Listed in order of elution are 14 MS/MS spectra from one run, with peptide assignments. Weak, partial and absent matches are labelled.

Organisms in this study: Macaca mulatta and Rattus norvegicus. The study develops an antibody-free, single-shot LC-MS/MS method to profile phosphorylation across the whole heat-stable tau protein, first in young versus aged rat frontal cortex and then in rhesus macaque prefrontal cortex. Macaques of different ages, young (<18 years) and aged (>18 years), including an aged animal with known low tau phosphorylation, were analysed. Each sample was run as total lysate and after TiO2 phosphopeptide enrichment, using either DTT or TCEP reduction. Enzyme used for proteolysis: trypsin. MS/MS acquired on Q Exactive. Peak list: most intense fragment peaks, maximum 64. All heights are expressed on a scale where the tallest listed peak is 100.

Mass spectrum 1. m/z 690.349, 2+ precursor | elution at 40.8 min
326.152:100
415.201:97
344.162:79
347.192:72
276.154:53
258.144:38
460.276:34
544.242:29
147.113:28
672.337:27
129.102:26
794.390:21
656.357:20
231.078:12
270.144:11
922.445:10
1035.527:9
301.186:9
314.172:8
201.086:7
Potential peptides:
1. ASGQLQSVTASSDK as its M+1 isotope | 0.90
What each peak is: 326.152 = b4-H2O | 344.162 = b4 | 147.113 = y1 | 672.337 = b7 | 129.102 = y1-H2O | 794.390 = y8 | 922.445 = y9 | 1035.527 = y10

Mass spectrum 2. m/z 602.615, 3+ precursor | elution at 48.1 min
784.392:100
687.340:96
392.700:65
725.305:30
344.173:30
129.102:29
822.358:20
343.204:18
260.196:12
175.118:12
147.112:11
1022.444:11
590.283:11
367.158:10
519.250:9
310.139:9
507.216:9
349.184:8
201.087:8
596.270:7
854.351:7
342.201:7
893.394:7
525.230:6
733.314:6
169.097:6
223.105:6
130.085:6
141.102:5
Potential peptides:
1. EPAPPN[+0.9840]GSAAEPPAEAGSR | 0.75
What each peak is: 784.392 = y8 | 687.340 = y7 | 392.700 = y8²⁺ | 344.173 = y7²⁺ | 822.358 = b9 | 175.118 = y1 | 1022.444 = b11 | 590.283 = y6 | 367.158 = int PPN[+0.9840]G | 519.250 = y5 | 310.139 = int PPN[+0.9840] | 201.087 = int AE | 893.394 = b10 | 525.230 = int PPN[+0.9840]GSA | 733.314 = b8-H2O | 169.097 = int PA | 141.102 = int PA-CO

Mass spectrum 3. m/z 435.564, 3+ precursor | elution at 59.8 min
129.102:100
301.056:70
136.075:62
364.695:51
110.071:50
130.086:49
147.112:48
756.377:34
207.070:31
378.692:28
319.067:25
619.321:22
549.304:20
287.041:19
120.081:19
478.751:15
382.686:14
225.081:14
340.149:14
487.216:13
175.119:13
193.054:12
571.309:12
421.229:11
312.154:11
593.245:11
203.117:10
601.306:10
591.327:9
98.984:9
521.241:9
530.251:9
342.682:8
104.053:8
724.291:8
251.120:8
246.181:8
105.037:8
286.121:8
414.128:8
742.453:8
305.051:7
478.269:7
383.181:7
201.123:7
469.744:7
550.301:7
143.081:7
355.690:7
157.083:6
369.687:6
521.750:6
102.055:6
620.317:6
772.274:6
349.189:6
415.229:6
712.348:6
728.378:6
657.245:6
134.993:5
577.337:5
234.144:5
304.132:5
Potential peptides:
1. YTRPTHLSCVK | 0.99
What each peak is: 129.102 = y1-H2O | 136.075 = imm Y | 110.071 = imm H | 130.086 = y1-NH3 | 147.112 = y1 | 756.377 = b6 | 378.692 = b6²⁺ | 619.321 = b5 | 549.304 = y5 | 478.751 = b8²⁺ | 571.309 = y10²⁺ | 601.306 = b5-H2O | 591.327 = a5 | 530.251 = b9²⁺ | 246.181 = y2 | 286.121 = int LSC-H2O | 469.744 = b8-H2O²⁺ | 369.687 = b6-H2O²⁺ | 349.189 = y3 | 728.378 = a6 | 304.132 = int LSC

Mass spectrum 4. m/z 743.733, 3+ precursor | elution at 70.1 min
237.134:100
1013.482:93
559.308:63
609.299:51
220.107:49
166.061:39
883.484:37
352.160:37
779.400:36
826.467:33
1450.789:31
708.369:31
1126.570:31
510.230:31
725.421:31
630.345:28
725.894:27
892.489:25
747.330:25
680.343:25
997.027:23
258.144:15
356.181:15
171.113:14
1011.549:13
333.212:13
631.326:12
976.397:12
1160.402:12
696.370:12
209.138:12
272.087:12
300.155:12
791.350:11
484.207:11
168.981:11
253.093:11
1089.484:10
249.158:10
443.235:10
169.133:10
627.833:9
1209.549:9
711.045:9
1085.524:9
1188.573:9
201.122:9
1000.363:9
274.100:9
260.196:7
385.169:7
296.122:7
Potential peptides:
1. VHDSAVVAPVKN[+0.9840]QGPVAPESVK | 0.90
2. VHDSAVVAPVKNQ[+0.9840]GPVAPESVK | 0.05
The doubt is over which residue is modified.
What each peak is (first sequence): 237.134 = b2 | 559.308 = y5 | 609.299 = b6 | 883.484 = y9 | 352.160 = b3 | 779.400 = b8 | 826.467 = y8 | 1450.789 = y14 | 708.369 = b7 | 1126.570 = y11 | 510.230 = b5 | 630.345 = y6 | 725.894 = y14²⁺ | 997.027 = y20²⁺ | 258.144 = int SAV | 171.113 = int AV | 1011.549 = y10 | 333.212 = y3 | 209.138 = a2 | 253.093 = int HD | 627.833 = y12²⁺ | 274.100 = int DSA | 385.169 = int APES

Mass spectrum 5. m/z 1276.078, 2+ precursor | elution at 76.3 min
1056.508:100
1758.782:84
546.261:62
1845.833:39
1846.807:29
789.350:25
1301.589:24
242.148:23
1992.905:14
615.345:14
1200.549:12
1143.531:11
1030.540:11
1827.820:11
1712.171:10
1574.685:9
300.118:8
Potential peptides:
1. LQSTEFSPSGSETGSPGLQN[+0.9840]GEGQR | 0.90
What each peak is: 1056.508 = y10 | 1758.782 = y18 | 546.261 = y5 | 1845.833 = y19 | 789.350 = y7 | 1301.589 = y13 | 242.148 = b2 | 1992.905 = y20 | 1200.549 = y12 | 1143.531 = y11 | 1827.820 = y19-H2O | 1574.685 = y16

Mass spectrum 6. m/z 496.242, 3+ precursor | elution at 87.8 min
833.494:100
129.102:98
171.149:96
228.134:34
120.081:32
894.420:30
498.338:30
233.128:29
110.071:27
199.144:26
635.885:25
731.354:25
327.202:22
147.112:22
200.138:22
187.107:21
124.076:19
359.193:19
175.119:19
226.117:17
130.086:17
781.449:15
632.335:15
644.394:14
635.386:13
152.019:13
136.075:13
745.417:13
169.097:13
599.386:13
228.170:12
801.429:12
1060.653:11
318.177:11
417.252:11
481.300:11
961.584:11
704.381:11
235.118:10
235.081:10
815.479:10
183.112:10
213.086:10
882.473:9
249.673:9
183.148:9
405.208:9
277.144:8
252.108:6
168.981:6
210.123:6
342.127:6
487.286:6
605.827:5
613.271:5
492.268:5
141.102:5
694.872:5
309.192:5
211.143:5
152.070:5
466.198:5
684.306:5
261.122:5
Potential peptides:
1. KDNYAYSDRPEK as its M+1 isotope | 0.55
What each peak is: 129.102 = y1-H2O | 894.420 = y7 | 731.354 = y6 | 147.112 = y1 | 187.107 = y3²⁺ | 226.117 = b2-H2O | 130.086 = y1-NH3 | 136.075 = imm Y | 613.271 = y10-NH3²⁺ | 261.122 = b4²⁺

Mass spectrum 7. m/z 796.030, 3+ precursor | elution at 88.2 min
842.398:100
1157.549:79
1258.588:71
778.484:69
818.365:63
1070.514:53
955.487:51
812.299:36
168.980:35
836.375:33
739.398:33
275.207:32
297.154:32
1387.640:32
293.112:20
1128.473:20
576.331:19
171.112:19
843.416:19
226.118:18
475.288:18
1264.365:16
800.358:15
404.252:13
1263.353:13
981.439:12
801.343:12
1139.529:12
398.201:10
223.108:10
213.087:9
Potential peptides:
1. TPQASTYSYETSDLCYTAEKK | 0.99
What each peak is: 842.398 = y7 | 1157.549 = y10 | 1258.588 = y11 | 818.365 = b8-H2O | 1070.514 = y9 | 955.487 = y8 | 836.375 = b8 | 739.398 = y6 | 275.207 = y2 | 297.154 = int PQA | 1387.640 = y12 | 293.112 = int YE | 1128.473 = b10 | 576.331 = y5 | 171.112 = a2 | 226.118 = int PQ | 475.288 = y4 | 404.252 = y3 | 981.439 = b9-H2O | 1139.529 = y10-H2O | 398.201 = b4

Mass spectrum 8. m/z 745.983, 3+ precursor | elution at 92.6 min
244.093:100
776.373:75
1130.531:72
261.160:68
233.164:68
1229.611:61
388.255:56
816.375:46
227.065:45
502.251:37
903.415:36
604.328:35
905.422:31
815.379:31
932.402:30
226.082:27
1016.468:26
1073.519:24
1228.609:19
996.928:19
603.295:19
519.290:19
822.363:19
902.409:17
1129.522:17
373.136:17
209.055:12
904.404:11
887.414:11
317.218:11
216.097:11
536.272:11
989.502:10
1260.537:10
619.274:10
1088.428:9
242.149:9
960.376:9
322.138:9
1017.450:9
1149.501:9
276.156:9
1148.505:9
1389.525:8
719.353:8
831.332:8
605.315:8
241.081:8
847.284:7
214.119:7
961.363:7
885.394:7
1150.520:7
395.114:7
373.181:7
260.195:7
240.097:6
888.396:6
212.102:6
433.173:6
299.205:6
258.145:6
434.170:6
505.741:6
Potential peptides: unknown

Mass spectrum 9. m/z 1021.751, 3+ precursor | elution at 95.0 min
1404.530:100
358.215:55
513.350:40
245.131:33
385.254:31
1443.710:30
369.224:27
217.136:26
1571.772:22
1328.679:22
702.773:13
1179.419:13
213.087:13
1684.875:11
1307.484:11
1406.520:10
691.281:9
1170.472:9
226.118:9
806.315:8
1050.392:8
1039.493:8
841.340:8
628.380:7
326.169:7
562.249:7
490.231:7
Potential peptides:
1. AMQEC[+57.0215]MQKYPDLYPQEDEDEEEER as its M+1 isotope | 0.90
What each peak is: 1404.530 = y11 | 702.773 = y11²⁺ | 1179.419 = y9 | 1307.484 = y10 | 691.281 = y5 | 1170.472 = b9 | 806.315 = y6 | 1050.392 = y8 | 326.169 = int PDL | 562.249 = y4

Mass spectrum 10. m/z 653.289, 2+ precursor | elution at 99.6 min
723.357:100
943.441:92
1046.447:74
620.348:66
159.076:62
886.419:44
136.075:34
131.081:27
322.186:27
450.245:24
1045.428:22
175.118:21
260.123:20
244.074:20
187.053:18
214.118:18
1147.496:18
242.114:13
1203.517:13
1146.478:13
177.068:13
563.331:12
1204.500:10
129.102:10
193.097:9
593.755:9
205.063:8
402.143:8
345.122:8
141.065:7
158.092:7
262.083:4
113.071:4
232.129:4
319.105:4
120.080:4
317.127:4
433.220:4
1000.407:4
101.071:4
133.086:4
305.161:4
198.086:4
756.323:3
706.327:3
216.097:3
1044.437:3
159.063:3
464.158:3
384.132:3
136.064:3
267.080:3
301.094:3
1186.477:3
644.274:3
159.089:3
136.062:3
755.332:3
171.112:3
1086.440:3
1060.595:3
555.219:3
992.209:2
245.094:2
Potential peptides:
1. TGTCGYCGLQFR | 0.99
What each peak is: 723.357 = y6 | 943.441 = y8 | 1046.447 = y9 | 620.348 = y5 | 159.076 = b2 | 886.419 = y7 | 136.075 = imm Y | 131.081 = a2 | 322.186 = y2 | 450.245 = y3 | 175.118 = y1 | 260.123 = b3 | 244.074 = int GTC-H2O | 187.053 = int TC-H2O | 1147.496 = y10 | 242.114 = b3-H2O | 177.068 = int TC-CO | 563.331 = y4 | 593.755 = y11-H2O²⁺ | 205.063 = int TC | 402.143 = b5-H2O | 345.122 = b4-H2O | 141.065 = b2-H2O | 158.092 = y1-NH3 | 262.083 = int GTC | 232.129 = a3 | 319.105 = int GTCG | 120.080 = imm F | 433.220 = y3-NH3 | 101.071 = imm Q | 305.161 = y2-NH3 | 706.327 = y6-NH3 | 267.080 = int YC | 644.274 = p-H2O²⁺ | 171.112 = int GL

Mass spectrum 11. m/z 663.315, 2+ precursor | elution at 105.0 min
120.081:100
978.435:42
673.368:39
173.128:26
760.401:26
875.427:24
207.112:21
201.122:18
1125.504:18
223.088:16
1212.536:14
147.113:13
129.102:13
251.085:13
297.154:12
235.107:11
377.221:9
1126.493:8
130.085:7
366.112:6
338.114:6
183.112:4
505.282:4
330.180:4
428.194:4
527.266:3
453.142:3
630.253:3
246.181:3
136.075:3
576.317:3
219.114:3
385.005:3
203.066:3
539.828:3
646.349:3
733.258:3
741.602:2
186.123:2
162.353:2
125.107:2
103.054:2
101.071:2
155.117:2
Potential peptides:
1. LSFCDSPAQMVK | 0.99
What each peak is: 120.081 = imm F | 978.435 = y9 | 673.368 = y6 | 173.128 = a2 | 760.401 = y7 | 875.427 = y8 | 207.112 = int SF-CO | 201.122 = b2 | 1125.504 = y10 | 223.088 = int FC-CO | 1212.536 = y11 | 147.113 = y1 | 129.102 = y1-H2O | 251.085 = int FC | 297.154 = int PAQ | 235.107 = int SF | 377.221 = y3 | 130.085 = y1-NH3 | 366.112 = int FCD | 338.114 = int SFC | 183.112 = b2-H2O | 505.282 = y4 | 330.180 = b3-H2O | 428.194 = int PAQM | 527.266 = int PAQMV | 453.142 = int SFCD | 246.181 = y2 | 576.317 = y5 | 203.066 = int DS | 101.071 = imm Q

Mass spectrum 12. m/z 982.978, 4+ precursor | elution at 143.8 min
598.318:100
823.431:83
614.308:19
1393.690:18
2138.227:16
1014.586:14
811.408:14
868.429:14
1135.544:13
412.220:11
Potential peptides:
1. GRTGDAGPVGPPGPPGPPGPPGPPSGGFDFS[+79.9663]FLPQPPQEK as its M+2 isotope | 0.40
2. GRTGDAGPVGPPGPPGPPGPPGPPS[+79.9663]GGFDFSFLPQPPQEK as its M+2 isotope | 0.20
The doubt is over which residue is modified.
What each peak is (first sequence): 598.318 = y5 | 823.431 = y7 | 811.408 = b9 | 868.429 = b10 | 412.220 = y7²⁺

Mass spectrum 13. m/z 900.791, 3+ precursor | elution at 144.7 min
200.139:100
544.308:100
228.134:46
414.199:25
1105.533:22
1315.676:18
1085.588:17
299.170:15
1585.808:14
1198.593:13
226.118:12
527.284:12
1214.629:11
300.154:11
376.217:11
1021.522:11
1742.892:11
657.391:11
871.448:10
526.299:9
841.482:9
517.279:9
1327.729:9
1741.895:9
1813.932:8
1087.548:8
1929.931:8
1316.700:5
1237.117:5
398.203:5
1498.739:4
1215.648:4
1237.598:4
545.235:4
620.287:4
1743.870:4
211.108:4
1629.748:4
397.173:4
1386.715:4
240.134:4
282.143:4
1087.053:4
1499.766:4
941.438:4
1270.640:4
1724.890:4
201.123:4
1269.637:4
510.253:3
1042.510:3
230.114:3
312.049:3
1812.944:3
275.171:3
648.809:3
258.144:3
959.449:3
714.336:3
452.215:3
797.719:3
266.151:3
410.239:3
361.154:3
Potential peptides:
1. NIADLMTQAGVEELEGENKIPATQK as its M+1 isotope | 0.99
What each peak is: 200.139 = a2 | 544.308 = y5 | 228.134 = b2 | 414.199 = b4 | 1085.588 = y10 | 299.170 = b3 | 1585.808 = y14 | 527.284 = b5 | 1214.629 = y11 | 300.154 = int IAD | 376.217 = y3 | 1021.522 = y19²⁺ | 1742.892 = y16 isotope | 657.391 = y6 | 871.448 = y16²⁺ | 526.299 = y5-H2O | 1327.729 = y12 | 1741.895 = y16 | 1813.932 = y17 isotope | 1087.548 = y20²⁺ isotope | 398.203 = int PATQ | 211.108 = b2-NH3 | 397.173 = b4-NH3 | 282.143 = b3-NH3 | 1087.053 = y20²⁺ | 941.438 = b9-NH3 | 1724.890 = y16-NH3 | 510.253 = b5-NH3 | 230.114 = int TQ | 1812.944 = y17 | 275.171 = y2 | 258.144 = y2-NH3 | 361.154 = int MTQ

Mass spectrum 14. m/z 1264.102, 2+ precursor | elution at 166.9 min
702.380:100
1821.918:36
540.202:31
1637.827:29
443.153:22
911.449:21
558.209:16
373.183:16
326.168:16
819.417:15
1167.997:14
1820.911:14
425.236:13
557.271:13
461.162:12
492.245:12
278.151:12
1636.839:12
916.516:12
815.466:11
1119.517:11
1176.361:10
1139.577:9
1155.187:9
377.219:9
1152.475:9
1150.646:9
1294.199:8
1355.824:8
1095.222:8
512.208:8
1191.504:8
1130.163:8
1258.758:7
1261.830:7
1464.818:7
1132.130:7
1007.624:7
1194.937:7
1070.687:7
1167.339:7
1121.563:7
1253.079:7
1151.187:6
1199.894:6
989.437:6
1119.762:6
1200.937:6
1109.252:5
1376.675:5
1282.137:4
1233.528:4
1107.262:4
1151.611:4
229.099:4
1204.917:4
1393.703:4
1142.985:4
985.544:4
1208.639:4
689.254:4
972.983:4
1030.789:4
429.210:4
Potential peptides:
1. QFDSPMPSPFQ[+0.9840]GGSFTLPLDVMK | 0.55
What each peak is: 702.380 = y6 | 1821.918 = y17 | 1637.827 = y15 | 911.449 = y17²⁺ | 558.209 = b5-NH3 | 326.168 = int PLD | 819.417 = y15²⁺ | 425.236 = int PLDV | 461.162 = b4-NH3 | 492.245 = y4 | 278.151 = y2 | 916.516 = y8 | 815.466 = y7 | 377.219 = y3 | 1376.675 = y13-NH3 | 229.099 = int PM | 1393.703 = y13 | 689.254 = b6-NH3 | 429.210 = int PSPF